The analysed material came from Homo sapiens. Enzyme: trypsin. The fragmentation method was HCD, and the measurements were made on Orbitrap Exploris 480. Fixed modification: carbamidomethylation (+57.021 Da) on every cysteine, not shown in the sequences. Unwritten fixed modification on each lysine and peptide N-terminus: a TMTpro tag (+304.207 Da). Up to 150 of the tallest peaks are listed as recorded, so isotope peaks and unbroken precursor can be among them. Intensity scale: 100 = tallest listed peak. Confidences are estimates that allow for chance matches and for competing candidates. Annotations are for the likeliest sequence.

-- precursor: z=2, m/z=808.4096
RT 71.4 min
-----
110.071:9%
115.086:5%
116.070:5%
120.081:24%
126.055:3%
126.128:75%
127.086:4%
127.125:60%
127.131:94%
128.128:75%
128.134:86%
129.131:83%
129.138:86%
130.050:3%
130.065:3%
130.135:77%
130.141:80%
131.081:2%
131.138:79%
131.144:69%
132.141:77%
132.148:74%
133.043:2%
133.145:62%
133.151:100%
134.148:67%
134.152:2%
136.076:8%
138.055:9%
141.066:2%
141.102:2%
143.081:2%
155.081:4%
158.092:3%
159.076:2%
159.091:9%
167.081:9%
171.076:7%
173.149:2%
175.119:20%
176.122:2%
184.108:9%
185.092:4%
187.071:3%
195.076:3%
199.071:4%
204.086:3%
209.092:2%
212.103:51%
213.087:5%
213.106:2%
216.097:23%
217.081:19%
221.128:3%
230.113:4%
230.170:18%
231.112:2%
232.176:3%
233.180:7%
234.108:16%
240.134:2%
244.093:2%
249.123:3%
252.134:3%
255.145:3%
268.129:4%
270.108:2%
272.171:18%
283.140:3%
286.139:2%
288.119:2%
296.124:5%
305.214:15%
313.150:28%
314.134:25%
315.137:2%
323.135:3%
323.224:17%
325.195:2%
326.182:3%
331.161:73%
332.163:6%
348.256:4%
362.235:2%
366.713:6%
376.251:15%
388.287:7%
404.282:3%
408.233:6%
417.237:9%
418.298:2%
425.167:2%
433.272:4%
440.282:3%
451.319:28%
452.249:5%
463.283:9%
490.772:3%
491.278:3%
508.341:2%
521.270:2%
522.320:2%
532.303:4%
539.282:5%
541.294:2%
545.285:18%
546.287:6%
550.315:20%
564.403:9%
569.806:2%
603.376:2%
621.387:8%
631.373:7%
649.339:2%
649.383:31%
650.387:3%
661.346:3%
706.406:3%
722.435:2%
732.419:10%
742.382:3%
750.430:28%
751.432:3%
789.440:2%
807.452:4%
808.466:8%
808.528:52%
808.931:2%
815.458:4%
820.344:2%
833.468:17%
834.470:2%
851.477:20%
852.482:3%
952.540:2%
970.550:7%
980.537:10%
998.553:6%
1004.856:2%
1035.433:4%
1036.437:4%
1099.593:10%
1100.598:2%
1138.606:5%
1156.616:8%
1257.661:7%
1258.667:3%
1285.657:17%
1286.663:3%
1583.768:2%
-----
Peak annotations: y2 at 234.108; y3 at 331.161; b1 at 376.251; b2 at 463.283; b3 at 550.315; b4 at 649.383; b5 at 750.430; b6 at 851.477; b7 at 998.553; b8 at 1099.593; b9 at 1156.616; b10 at 1285.657; y2-H2O at 216.097; y2-NH3 at 217.081; y3-H2O at 313.150; y3-NH3 at 314.134; b3-H2O at 532.303; b4-H2O at 631.373; b5-H2O at 732.419; b6-H2O at 833.468; b7-H2O at 980.537; b9-H2O at 1138.606; a1 at 348.256; a3 at 522.320; a4 at 621.387; a5 at 722.435; a7 at 970.550; a10 at 1257.661; int(TG-CO) at 131.081; int(TG-H2O) at 141.066; int(TG) at 159.076; int(PN-CO) at 184.108; int(GE) at 187.071; int(PN) at 212.103; int(TF-CO) at 221.128; int(TF-H2O) at 231.112; int(TF) at 249.123; int(TGE-H2O) at 270.108; int(TGE) at 288.119; imm. F at 120.081; tag ion at 305.214; reporter ion at 126.128; reporter ion at 127.125; reporter ion at 127.131; reporter ion at 128.128; reporter ion at 128.134; reporter ion at 129.131; reporter ion at 129.138; reporter ion at 130.135; reporter ion at 130.141; reporter ion at 131.138; reporter ion at 131.144; reporter ion at 132.141; reporter ion at 132.148; reporter ion at 133.145; reporter ion at 133.151; reporter ion at 134.148; reporter ion at 134.152; int(PN) M+1 at 213.106; y3-NH3 M+1 at 315.137; y3 M+1 at 332.163; b4 M+1 at 650.387; b5 M+1 at 751.432; b6-H2O M+1 at 834.470; b6 M+1 at 852.482; b8 M+1 at 1100.598; a10 M+1 at 1258.667; b10 M+1 at 1286.663
Candidate sequences:
#1 ASSVTTFTGEPNT (very high)
Modifications: only the fixed ones; Formula: C63[13C]7H111N15[15N]2O26; Theoretical neutral mass: 1614.8062 Da; Error: -0.9 ppm; Matched intensity: 80%; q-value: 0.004; From protein: Cysteine-rich protein 2 (CRIP2, P52943); Position in protein: 113-125; Species: Homo sapiens; Measured neutral mass: 1614.805 Da